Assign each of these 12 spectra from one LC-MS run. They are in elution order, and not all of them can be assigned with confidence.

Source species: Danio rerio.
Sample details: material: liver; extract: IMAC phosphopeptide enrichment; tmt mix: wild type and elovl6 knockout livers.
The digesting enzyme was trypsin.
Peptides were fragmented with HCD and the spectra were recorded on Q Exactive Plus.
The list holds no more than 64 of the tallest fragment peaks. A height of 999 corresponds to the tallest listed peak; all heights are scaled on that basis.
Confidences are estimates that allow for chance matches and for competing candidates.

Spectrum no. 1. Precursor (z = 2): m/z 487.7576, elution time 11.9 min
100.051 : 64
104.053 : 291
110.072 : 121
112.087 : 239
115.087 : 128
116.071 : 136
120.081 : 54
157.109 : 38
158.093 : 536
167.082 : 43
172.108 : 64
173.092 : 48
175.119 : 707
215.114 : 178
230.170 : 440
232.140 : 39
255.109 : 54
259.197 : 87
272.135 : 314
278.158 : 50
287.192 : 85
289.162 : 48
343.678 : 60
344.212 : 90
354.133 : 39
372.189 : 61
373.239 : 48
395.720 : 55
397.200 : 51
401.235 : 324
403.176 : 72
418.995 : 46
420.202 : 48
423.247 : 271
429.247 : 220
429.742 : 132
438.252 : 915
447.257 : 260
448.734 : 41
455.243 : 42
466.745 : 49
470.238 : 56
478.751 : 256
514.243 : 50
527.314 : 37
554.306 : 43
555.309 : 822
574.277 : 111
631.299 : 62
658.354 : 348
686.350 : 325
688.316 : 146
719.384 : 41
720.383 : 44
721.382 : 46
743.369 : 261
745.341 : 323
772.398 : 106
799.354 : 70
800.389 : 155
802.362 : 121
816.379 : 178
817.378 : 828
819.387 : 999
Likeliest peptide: [+229.1629]-GGGPGMGGR
Confidence in the match: moderate, 80%
Lower-ranked matches: n/a
Precursor neutral mass: 973.501 Da
Marked peaks:
100.051 : 64 n/a
104.053 : 291 M immonium
110.072 : 121 n/a
112.087 : 239 R-17 immonium
115.087 : 128 n/a
116.071 : 136 n/a
120.081 : 54 n/a
157.109 : 38 y1-18
158.093 : 536 y1-17
167.082 : 43 n/a
172.108 : 64 n/a
173.092 : 48 n/a
175.119 : 707 y1
215.114 : 178 y2-17
230.170 : 440 tag ion
232.140 : 39 y2
255.109 : 54 n/a
259.197 : 87 a1
272.135 : 314 y3-17
278.158 : 50 n/a
287.192 : 85 b1
289.162 : 48 y3
343.678 : 60 n/a
344.212 : 90 b2
354.133 : 39 n/a
372.189 : 61 n/a
373.239 : 48 a3
395.720 : 55 n/a
397.200 : 51 n/a
401.235 : 324 b3
403.176 : 72 y4-17
418.995 : 46 n/a
420.202 : 48 y4
423.247 : 271 n/a
429.247 : 220 n/a
429.742 : 132 n/a
438.252 : 915 n/a
447.257 : 260 n/a
448.734 : 41 n/a
455.243 : 42 n/a
466.745 : 49 n/a
470.238 : 56 n/a
478.751 : 256 parent-18(2+)
514.243 : 50 n/a
527.314 : 37 a5
554.306 : 43 n/a
555.309 : 822 b5
574.277 : 111 y6
631.299 : 62 y7
658.354 : 348 a6
686.350 : 325 b6
688.316 : 146 y8
719.384 : 41 n/a
720.383 : 44 n/a
721.382 : 46 n/a
743.369 : 261 b7
745.341 : 323 n/a
772.398 : 106 a8
799.354 : 70 n/a
800.389 : 155 b8
802.362 : 121 n/a
816.379 : 178 n/a
817.378 : 828 n/a
819.387 : 999 n/a

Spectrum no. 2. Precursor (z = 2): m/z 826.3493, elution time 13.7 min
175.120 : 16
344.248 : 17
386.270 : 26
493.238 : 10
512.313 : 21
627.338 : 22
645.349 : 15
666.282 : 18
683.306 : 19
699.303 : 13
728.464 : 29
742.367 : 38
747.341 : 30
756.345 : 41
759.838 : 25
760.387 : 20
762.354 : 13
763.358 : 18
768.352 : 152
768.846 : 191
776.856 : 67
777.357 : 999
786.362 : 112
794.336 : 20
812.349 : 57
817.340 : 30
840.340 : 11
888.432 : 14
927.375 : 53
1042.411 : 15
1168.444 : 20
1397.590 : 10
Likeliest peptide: not identified
Precursor neutral mass: 1650.684 Da

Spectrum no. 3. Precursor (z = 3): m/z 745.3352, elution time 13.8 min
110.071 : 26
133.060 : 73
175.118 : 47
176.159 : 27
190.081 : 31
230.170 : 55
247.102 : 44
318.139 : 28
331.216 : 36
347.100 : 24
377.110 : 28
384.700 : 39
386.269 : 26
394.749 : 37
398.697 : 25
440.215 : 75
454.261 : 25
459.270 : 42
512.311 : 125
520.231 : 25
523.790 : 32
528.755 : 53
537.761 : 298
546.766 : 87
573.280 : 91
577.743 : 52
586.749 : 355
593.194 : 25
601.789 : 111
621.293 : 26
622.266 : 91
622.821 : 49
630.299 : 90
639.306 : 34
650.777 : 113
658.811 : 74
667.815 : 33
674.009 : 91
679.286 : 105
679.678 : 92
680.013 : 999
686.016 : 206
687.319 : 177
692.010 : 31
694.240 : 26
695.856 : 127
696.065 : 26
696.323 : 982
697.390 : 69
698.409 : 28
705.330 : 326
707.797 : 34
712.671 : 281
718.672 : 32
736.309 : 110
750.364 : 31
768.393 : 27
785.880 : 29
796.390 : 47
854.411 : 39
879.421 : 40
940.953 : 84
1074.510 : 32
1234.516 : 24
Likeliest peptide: [+229.1629]-THAAS[+79.9663]DS[+79.9663]EEEQQK[+229.1629]R
Confidence in the match: weak, 50%
Lower-ranked matches: n/a
Precursor neutral mass: 2232.984 Da
Marked peaks:
110.071 : 26 H immonium
133.060 : 73 n/a
175.118 : 47 y1
176.159 : 27 n/a
190.081 : 31 n/a
230.170 : 55 tag ion
247.102 : 44 n/a
318.139 : 28 n/a
331.216 : 36 b1
347.100 : 24 n/a
377.110 : 28 n/a
384.700 : 39 n/a
386.269 : 26 n/a
394.749 : 37 y4(2+)
398.697 : 25 n/a
440.215 : 75 n/a
454.261 : 25 n/a
459.270 : 42 y5(2+)
512.311 : 125 n/a
520.231 : 25 n/a
523.790 : 32 y6(2+)
528.755 : 53 n/a
537.761 : 298 n/a
546.766 : 87 n/a
573.280 : 91 n/a
577.743 : 52 n/a
586.749 : 355 n/a
593.194 : 25 n/a
601.789 : 111 n/a
621.293 : 26 n/a
622.266 : 91 n/a
622.821 : 49 y8-98(2+)
630.299 : 90 n/a
639.306 : 34 n/a
650.777 : 113 n/a
658.811 : 74 n/a
667.815 : 33 n/a
674.009 : 91 n/a
679.286 : 105 n/a
679.678 : 92 n/a
680.013 : 999 n/a
686.016 : 206 n/a
687.319 : 177 n/a
692.010 : 31 n/a
694.240 : 26 n/a
695.856 : 127 n/a
696.065 : 26 n/a
696.323 : 982 n/a
697.390 : 69 n/a
698.409 : 28 n/a
705.330 : 326 n/a
707.797 : 34 n/a
712.671 : 281 parent-98(3+)
718.672 : 32 n/a
736.309 : 110 n/a
750.364 : 31 n/a
768.393 : 27 n/a
785.880 : 29 n/a
796.390 : 47 n/a
854.411 : 39 n/a
879.421 : 40 n/a
940.953 : 84 n/a
1074.510 : 32 n/a
1234.516 : 24 n/a

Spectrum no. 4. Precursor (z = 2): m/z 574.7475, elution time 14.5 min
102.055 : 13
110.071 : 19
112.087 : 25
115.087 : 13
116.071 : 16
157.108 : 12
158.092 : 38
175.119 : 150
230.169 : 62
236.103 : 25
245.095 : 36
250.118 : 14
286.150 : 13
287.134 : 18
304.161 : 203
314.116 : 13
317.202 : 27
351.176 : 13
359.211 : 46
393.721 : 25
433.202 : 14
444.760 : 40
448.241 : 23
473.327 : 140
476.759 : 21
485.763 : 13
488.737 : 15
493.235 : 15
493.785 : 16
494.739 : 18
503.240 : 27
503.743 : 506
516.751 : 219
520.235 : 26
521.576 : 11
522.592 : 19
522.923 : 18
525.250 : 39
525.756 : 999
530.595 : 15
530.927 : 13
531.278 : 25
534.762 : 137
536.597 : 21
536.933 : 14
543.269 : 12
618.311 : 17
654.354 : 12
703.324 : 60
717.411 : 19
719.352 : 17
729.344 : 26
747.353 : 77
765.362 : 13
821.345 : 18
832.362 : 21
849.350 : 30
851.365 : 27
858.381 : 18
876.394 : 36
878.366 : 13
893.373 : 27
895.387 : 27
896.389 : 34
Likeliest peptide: [+229.1629]-SMT[+79.9663]SEER
Confidence in the match: strong, 90%
Lower-ranked matches: n/a
Protein: Zinc finger CCCH domain-containing protein 13 isoform X1 (zc3h13, A0AC58J6R4)
Precursor neutral mass: 1147.480 Da
Marked peaks:
102.055 : 13 E immonium
110.071 : 19 n/a
112.087 : 25 R-17 immonium
115.087 : 13 n/a
116.071 : 16 n/a
157.108 : 12 y1-18
158.092 : 38 y1-17
175.119 : 150 y1
230.169 : 62 tag ion
236.103 : 25 n/a
245.095 : 36 n/a
250.118 : 14 n/a
286.150 : 13 y2-18
287.134 : 18 y2-17
304.161 : 203 y2
314.116 : 13 n/a
317.202 : 27 b1
351.176 : 13 n/a
359.211 : 46 n/a
393.721 : 25 n/a
433.202 : 14 y3
444.760 : 40 n/a
448.241 : 23 b2
473.327 : 140 n/a
476.759 : 21 n/a
485.763 : 13 n/a
488.737 : 15 n/a
493.235 : 15 n/a
493.785 : 16 n/a
494.739 : 18 n/a
503.240 : 27 n/a
503.743 : 506 n/a
516.751 : 219 n/a
520.235 : 26 y4
521.576 : 11 n/a
522.592 : 19 n/a
522.923 : 18 n/a
525.250 : 39 n/a
525.756 : 999 parent-98(2+)
530.595 : 15 n/a
530.927 : 13 n/a
531.278 : 25 b3-98
534.762 : 137 n/a
536.597 : 21 n/a
536.933 : 14 n/a
543.269 : 12 n/a
618.311 : 17 b4-98
654.354 : 12 n/a
703.324 : 60 n/a
717.411 : 19 n/a
719.352 : 17 n/a
729.344 : 26 n/a
747.353 : 77 b5-98
765.362 : 13 n/a
821.345 : 18 n/a
832.362 : 21 n/a
849.350 : 30 n/a
851.365 : 27 n/a
858.381 : 18 n/a
876.394 : 36 b6-98
878.366 : 13 n/a
893.373 : 27 n/a
895.387 : 27 n/a
896.389 : 34 n/a

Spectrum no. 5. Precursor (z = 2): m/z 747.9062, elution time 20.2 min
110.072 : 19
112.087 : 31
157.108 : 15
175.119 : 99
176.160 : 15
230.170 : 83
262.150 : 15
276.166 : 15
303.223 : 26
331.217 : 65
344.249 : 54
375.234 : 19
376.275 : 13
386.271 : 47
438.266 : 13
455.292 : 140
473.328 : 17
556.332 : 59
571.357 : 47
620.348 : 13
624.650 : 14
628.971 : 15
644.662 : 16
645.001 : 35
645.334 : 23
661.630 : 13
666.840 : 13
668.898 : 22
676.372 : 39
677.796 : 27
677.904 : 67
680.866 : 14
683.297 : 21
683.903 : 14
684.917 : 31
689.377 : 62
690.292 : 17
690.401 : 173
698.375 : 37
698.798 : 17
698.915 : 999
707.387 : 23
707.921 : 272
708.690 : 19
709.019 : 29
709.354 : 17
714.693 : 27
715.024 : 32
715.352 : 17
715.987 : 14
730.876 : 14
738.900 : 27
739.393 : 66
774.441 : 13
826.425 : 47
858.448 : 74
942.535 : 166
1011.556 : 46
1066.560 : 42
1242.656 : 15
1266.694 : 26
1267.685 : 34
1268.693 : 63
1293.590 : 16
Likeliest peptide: [+229.1629]-RS[+79.9663]PAAQISVTR
Confidence in the match: weak, 55%
Lower-ranked matches: n/a
Precursor neutral mass: 1493.798 Da
Marked peaks:
110.072 : 19 n/a
112.087 : 31 R-17 immonium
157.108 : 15 y1-18
175.119 : 99 y1
176.160 : 15 n/a
230.170 : 83 tag ion
262.150 : 15 n/a
276.166 : 15 y2
303.223 : 26 n/a
331.217 : 65 n/a
344.249 : 54 n/a
375.234 : 19 y3
376.275 : 13 n/a
386.271 : 47 b1
438.266 : 13 n/a
455.292 : 140 b2-98
473.328 : 17 n/a
556.332 : 59 n/a
571.357 : 47 n/a
620.348 : 13 n/a
624.650 : 14 n/a
628.971 : 15 n/a
644.662 : 16 n/a
645.001 : 35 n/a
645.334 : 23 n/a
661.630 : 13 n/a
666.840 : 13 n/a
668.898 : 22 n/a
676.372 : 39 n/a
677.796 : 27 n/a
677.904 : 67 n/a
680.866 : 14 n/a
683.297 : 21 n/a
683.903 : 14 n/a
684.917 : 31 n/a
689.377 : 62 n/a
690.292 : 17 n/a
690.401 : 173 n/a
698.375 : 37 n/a
698.798 : 17 n/a
698.915 : 999 parent-98(2+)
707.387 : 23 n/a
707.921 : 272 n/a
708.690 : 19 n/a
709.019 : 29 n/a
709.354 : 17 n/a
714.693 : 27 n/a
715.024 : 32 n/a
715.352 : 17 n/a
715.987 : 14 n/a
730.876 : 14 n/a
738.900 : 27 parent-18(2+)
739.393 : 66 parent-17(2+)
774.441 : 13 y7
826.425 : 47 n/a
858.448 : 74 n/a
942.535 : 166 y9
1011.556 : 46 y10-98
1066.560 : 42 n/a
1242.656 : 15 n/a
1266.694 : 26 n/a
1267.685 : 34 n/a
1268.693 : 63 n/a
1293.590 : 16 n/a

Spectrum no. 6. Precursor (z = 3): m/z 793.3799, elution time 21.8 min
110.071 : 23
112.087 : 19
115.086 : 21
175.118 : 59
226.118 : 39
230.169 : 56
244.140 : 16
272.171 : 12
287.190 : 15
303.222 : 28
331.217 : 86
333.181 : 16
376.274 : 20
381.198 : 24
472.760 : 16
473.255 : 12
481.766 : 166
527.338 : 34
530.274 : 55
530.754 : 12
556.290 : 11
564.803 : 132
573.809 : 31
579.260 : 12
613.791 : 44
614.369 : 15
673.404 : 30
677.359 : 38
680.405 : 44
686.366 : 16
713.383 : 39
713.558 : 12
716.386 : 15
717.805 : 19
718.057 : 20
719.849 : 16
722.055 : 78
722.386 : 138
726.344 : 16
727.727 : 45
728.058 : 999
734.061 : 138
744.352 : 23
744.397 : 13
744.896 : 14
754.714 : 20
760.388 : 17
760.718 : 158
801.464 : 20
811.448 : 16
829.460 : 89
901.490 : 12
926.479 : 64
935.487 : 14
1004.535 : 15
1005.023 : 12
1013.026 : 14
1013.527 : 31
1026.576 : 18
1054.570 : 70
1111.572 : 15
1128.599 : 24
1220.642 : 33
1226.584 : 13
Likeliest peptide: [+229.1629]-TPVSNTPQPS[+79.9663]PSLQRHS[+79.9663]R
Confidence in the match: very strong, 98%
Lower-ranked matches: n/a
Protein: BAR/IMD domain-containing adapter protein 2-like 1 (baiap2l1b, A0A8M3AYE5)
Precursor neutral mass: 2377.118 Da
Marked peaks:
110.071 : 23 H immonium
112.087 : 19 R-17 immonium
115.086 : 21 n/a
175.118 : 59 y1
226.118 : 39 n/a
230.169 : 56 tag ion
244.140 : 16 y2-98
272.171 : 12 n/a
287.190 : 15 n/a
303.222 : 28 a1
331.217 : 86 b1
333.181 : 16 y5-98(2+)
376.274 : 20 n/a
381.198 : 24 y3-98
472.760 : 16 n/a
473.255 : 12 n/a
481.766 : 166 y8-98(2+)
527.338 : 34 b3
530.274 : 55 n/a
530.754 : 12 y8(2+)
556.290 : 11 n/a
564.803 : 132 n/a
573.809 : 31 n/a
579.260 : 12 n/a
613.791 : 44 y10-98(2+)
614.369 : 15 b4
673.404 : 30 n/a
677.359 : 38 n/a
680.405 : 44 n/a
686.366 : 16 n/a
713.383 : 39 n/a
713.558 : 12 n/a
716.386 : 15 n/a
717.805 : 19 y11-18(2+)
718.057 : 20 n/a
719.849 : 16 n/a
722.055 : 78 n/a
722.386 : 138 n/a
726.344 : 16 y12-98(2+)
727.727 : 45 n/a
728.058 : 999 n/a
734.061 : 138 n/a
744.352 : 23 n/a
744.397 : 13 n/a
744.896 : 14 n/a
754.714 : 20 n/a
760.388 : 17 n/a
760.718 : 158 parent-98(3+)
801.464 : 20 a6
811.448 : 16 b6-18
829.460 : 89 b6
901.490 : 12 b15-98(2+)
926.479 : 64 n/a
935.487 : 14 n/a
1004.535 : 15 n/a
1005.023 : 12 n/a
1013.026 : 14 n/a
1013.527 : 31 n/a
1026.576 : 18 a8
1054.570 : 70 b8
1111.572 : 15 n/a
1128.599 : 24 n/a
1220.642 : 33 b10-98
1226.584 : 13 y10-98

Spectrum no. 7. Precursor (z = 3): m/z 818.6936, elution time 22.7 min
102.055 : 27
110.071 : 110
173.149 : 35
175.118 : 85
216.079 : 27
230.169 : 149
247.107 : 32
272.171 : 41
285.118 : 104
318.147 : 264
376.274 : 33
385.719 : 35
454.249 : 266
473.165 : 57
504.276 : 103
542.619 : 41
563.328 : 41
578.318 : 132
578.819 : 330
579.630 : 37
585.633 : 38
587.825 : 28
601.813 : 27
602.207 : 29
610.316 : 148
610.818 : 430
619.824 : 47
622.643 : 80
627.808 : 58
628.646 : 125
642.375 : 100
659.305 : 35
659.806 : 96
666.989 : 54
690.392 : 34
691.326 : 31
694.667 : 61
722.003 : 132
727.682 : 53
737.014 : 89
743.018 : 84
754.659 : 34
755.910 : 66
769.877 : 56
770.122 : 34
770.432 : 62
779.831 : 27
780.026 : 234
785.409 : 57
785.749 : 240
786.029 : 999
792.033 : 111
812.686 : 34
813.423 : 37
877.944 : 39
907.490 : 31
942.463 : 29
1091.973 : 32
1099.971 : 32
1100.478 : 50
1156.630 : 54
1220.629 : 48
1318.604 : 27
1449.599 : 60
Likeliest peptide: unknown
Precursor neutral mass: 2453.059 Da

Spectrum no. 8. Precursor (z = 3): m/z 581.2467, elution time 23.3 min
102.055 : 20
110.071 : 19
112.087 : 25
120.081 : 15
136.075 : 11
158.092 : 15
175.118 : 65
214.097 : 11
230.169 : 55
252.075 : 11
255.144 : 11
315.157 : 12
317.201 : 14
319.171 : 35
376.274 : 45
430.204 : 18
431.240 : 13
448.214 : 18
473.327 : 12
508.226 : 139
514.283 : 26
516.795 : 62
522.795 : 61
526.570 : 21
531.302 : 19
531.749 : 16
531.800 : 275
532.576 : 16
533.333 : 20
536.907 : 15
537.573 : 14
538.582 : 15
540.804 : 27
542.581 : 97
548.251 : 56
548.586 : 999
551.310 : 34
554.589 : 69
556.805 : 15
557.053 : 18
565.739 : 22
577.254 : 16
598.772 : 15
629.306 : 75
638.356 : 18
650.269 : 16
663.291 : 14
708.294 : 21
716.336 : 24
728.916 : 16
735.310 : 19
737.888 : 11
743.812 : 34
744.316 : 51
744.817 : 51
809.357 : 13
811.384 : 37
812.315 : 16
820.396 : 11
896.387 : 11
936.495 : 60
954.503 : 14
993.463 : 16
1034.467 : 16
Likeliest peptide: unidentified
Precursor neutral mass: 1740.718 Da

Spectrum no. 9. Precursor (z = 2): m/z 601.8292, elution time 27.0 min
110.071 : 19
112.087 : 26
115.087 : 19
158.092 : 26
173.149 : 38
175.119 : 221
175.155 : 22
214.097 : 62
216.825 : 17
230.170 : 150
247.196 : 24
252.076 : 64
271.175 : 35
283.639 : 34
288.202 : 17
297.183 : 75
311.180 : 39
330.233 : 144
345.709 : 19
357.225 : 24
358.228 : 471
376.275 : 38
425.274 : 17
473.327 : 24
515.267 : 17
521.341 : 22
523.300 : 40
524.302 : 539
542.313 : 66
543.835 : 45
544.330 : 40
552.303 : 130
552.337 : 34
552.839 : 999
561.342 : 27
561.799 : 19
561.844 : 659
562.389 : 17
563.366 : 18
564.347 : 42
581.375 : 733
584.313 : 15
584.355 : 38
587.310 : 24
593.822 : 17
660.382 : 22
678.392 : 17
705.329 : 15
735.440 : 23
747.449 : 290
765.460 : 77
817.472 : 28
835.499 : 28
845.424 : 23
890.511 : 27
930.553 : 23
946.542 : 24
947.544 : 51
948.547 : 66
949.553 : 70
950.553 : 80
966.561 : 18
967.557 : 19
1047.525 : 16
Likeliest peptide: [+229.1629]-QPS[+79.9663]PPVLR
Confidence in the match: moderate, 70%
Lower-ranked matches: n/a
Precursor neutral mass: 1201.644 Da
Marked peaks:
110.071 : 19 n/a
112.087 : 26 R-17 immonium
115.087 : 19 n/a
158.092 : 26 y1-17
173.149 : 38 n/a
175.119 : 221 y1
175.155 : 22 n/a
214.097 : 62 n/a
216.825 : 17 n/a
230.170 : 150 tag ion
247.196 : 24 n/a
252.076 : 64 n/a
271.175 : 35 y2-17
283.639 : 34 n/a
288.202 : 17 y2
297.183 : 75 n/a
311.180 : 39 n/a
330.233 : 144 a1
345.709 : 19 n/a
357.225 : 24 n/a
358.228 : 471 b1
376.275 : 38 n/a
425.274 : 17 n/a
473.327 : 24 n/a
515.267 : 17 n/a
521.341 : 22 n/a
523.300 : 40 n/a
524.302 : 539 b3-98
542.313 : 66 n/a
543.835 : 45 n/a
544.330 : 40 n/a
552.303 : 130 n/a
552.337 : 34 n/a
552.839 : 999 parent-98(2+)
561.342 : 27 n/a
561.799 : 19 n/a
561.844 : 659 n/a
562.389 : 17 n/a
563.366 : 18 n/a
564.347 : 42 y5-17
581.375 : 733 y5
584.313 : 15 n/a
584.355 : 38 n/a
587.310 : 24 n/a
593.822 : 17 n/a
660.382 : 22 n/a
678.392 : 17 n/a
705.329 : 15 n/a
735.440 : 23 n/a
747.449 : 290 y7-98
765.460 : 77 n/a
817.472 : 28 b6-98
835.499 : 28 n/a
845.424 : 23 y7
890.511 : 27 n/a
930.553 : 23 b7-98
946.542 : 24 n/a
947.544 : 51 n/a
948.547 : 66 n/a
949.553 : 70 n/a
950.553 : 80 n/a
966.561 : 18 n/a
967.557 : 19 n/a
1047.525 : 16 n/a

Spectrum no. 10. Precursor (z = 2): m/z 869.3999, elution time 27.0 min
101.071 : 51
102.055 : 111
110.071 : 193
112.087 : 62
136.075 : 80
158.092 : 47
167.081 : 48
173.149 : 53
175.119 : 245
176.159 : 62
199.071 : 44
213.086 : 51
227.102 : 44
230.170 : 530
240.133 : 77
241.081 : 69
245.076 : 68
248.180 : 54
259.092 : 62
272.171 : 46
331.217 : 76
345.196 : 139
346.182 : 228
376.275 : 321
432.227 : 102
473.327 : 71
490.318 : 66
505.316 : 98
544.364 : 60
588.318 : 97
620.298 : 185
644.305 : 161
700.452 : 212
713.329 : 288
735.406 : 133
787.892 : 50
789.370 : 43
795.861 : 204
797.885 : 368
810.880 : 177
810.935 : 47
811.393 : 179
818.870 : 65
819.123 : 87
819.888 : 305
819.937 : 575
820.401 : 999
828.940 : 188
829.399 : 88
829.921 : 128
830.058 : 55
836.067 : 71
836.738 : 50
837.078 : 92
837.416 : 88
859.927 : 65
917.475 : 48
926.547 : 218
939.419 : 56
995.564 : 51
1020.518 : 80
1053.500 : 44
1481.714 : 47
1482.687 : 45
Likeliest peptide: [+229.1629]-GSVDYSLS[+79.9663]PSSSSR
Confidence in the match: very weak, 30%
Lower-ranked matches: [+229.1629]-GSVDYS[+79.9663]LSPSSSSR (very weak, 25%)
Precursor neutral mass: 1736.785 Da
Marked peaks for the first candidate:
101.071 : 51 n/a
102.055 : 111 n/a
110.071 : 193 n/a
112.087 : 62 R-17 immonium
136.075 : 80 Y immonium
158.092 : 47 y1-17
167.081 : 48 n/a
173.149 : 53 n/a
175.119 : 245 y1
176.159 : 62 n/a
199.071 : 44 n/a
213.086 : 51 n/a
227.102 : 44 n/a
230.170 : 530 tag ion
240.133 : 77 n/a
241.081 : 69 n/a
245.076 : 68 n/a
248.180 : 54 n/a
259.092 : 62 n/a
272.171 : 46 n/a
331.217 : 76 n/a
345.196 : 139 n/a
346.182 : 228 n/a
376.275 : 321 n/a
432.227 : 102 n/a
473.327 : 71 n/a
490.318 : 66 n/a
505.316 : 98 n/a
544.364 : 60 n/a
588.318 : 97 b4
620.298 : 185 y6
644.305 : 161 n/a
700.452 : 212 n/a
713.329 : 288 n/a
735.406 : 133 n/a
787.892 : 50 n/a
789.370 : 43 n/a
795.861 : 204 n/a
797.885 : 368 n/a
810.880 : 177 n/a
810.935 : 47 n/a
811.393 : 179 n/a
818.870 : 65 n/a
819.123 : 87 n/a
819.888 : 305 n/a
819.937 : 575 n/a
820.401 : 999 parent-98(2+)
828.940 : 188 n/a
829.399 : 88 n/a
829.921 : 128 n/a
830.058 : 55 n/a
836.067 : 71 n/a
836.738 : 50 n/a
837.078 : 92 n/a
837.416 : 88 n/a
859.927 : 65 n/a
917.475 : 48 n/a
926.547 : 218 n/a
939.419 : 56 n/a
995.564 : 51 n/a
1020.518 : 80 b8-98
1053.500 : 44 n/a
1481.714 : 47 n/a
1482.687 : 45 n/a

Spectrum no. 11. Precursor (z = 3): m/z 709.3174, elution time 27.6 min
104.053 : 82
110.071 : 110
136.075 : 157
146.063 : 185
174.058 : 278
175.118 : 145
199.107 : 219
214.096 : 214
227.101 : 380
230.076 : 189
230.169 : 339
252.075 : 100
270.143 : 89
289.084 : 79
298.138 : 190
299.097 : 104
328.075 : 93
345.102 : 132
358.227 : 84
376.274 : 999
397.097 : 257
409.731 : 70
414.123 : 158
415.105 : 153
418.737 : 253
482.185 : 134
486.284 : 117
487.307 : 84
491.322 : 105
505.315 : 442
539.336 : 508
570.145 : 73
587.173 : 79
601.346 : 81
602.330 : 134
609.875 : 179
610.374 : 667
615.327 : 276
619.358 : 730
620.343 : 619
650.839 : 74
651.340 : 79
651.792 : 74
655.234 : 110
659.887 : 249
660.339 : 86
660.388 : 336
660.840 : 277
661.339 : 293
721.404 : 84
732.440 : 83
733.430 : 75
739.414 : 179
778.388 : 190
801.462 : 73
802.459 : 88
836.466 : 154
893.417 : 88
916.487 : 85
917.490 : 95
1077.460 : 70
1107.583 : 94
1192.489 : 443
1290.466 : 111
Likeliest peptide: none found
Precursor neutral mass: 2124.930 Da

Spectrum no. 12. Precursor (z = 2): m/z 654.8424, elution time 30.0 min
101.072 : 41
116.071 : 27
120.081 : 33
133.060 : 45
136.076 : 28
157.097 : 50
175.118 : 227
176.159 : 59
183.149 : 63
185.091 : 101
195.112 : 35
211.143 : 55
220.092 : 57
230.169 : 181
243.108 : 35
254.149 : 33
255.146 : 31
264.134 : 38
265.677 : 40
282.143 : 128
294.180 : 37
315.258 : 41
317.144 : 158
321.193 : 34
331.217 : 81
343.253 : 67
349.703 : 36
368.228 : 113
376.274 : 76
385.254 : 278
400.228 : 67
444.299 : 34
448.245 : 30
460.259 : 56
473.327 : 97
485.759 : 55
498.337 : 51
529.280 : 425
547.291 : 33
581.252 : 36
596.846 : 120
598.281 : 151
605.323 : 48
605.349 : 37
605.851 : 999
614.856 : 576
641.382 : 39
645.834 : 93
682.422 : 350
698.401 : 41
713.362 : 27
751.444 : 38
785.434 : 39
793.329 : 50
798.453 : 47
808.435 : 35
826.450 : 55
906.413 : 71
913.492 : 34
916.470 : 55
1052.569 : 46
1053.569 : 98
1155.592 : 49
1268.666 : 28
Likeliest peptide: [+229.1629]-TES[+79.9663]PSIPIR
Confidence in the match: strong, 95%
Lower-ranked matches: n/a
Protein: Zgc:162623 protein (znf362b, A3KNX0)
Precursor neutral mass: 1307.670 Da
Marked peaks:
101.072 : 41 n/a
116.071 : 27 n/a
120.081 : 33 n/a
133.060 : 45 n/a
136.076 : 28 n/a
157.097 : 50 PS-28 internal
175.118 : 227 y1
176.159 : 59 n/a
183.149 : 63 IP-28 internal
185.091 : 101 PS internal
195.112 : 35 n/a
211.143 : 55 IP internal
220.092 : 57 n/a
230.169 : 181 tag ion
243.108 : 35 n/a
254.149 : 33 n/a
255.146 : 31 n/a
264.134 : 38 n/a
265.677 : 40 n/a
282.143 : 128 n/a
294.180 : 37 n/a
315.258 : 41 n/a
317.144 : 158 n/a
321.193 : 34 n/a
331.217 : 81 b1
343.253 : 67 n/a
349.703 : 36 n/a
368.228 : 113 y3-17
376.274 : 76 n/a
385.254 : 278 y3
400.228 : 67 n/a
444.299 : 34 n/a
448.245 : 30 n/a
460.259 : 56 b2
473.327 : 97 n/a
485.759 : 55 n/a
498.337 : 51 y4
529.280 : 425 b3-98
547.291 : 33 n/a
581.252 : 36 n/a
596.846 : 120 n/a
598.281 : 151 n/a
605.323 : 48 n/a
605.349 : 37 n/a
605.851 : 999 parent-98(2+)
614.856 : 576 n/a
641.382 : 39 n/a
645.834 : 93 parent-18(2+)
682.422 : 350 y6
698.401 : 41 n/a
713.362 : 27 b5-98
751.444 : 38 y7-98
785.434 : 39 n/a
793.329 : 50 b5-18
798.453 : 47 n/a
808.435 : 35 n/a
826.450 : 55 b6-98
906.413 : 71 b6-18
913.492 : 34 n/a
916.470 : 55 n/a
1052.569 : 46 n/a
1053.569 : 98 n/a
1155.592 : 49 n/a
1268.666 : 28 n/a